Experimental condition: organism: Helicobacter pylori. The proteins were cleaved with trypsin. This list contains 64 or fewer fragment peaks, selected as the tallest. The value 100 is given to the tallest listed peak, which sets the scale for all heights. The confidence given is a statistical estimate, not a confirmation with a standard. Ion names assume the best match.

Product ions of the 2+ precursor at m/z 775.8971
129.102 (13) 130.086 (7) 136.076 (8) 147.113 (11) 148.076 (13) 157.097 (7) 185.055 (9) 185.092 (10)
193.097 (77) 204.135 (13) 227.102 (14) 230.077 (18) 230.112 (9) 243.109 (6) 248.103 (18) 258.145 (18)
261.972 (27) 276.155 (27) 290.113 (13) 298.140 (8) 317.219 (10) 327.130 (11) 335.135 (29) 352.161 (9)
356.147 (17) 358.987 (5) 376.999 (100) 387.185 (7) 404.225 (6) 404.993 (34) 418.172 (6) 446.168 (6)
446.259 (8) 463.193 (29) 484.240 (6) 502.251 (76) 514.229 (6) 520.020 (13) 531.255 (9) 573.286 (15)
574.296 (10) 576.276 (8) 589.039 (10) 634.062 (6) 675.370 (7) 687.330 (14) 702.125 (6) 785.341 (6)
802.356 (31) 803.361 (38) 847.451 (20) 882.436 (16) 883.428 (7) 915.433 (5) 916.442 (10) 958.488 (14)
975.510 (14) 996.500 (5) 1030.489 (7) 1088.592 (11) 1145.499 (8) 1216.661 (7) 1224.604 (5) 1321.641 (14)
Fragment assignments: 147.113 is y1 +K, 204.135 is y2 +G, 317.219 is y3 +L, 446.259 is y4 +E, 675.370 is y6 +TQ, 847.451 is y8 +AT, 975.510 is y9 +Q, 1088.592 is y10 +L, 1216.661 is y11 +Q, 335.135 is b2 +[+57.0215]-YN, 463.193 is b3 +Q, 576.276 is b4 +L, 129.102 is y1-H2O, 130.086 is y1-NH3, 958.488 is y9-NH3, 446.168 is b3-NH3, 193.097 is a1, 136.076 is Y immonium
Peptide: [+57.0215]-YNQLQATTQELGK
Confidence: 70%
Close rivals: anything else [30%]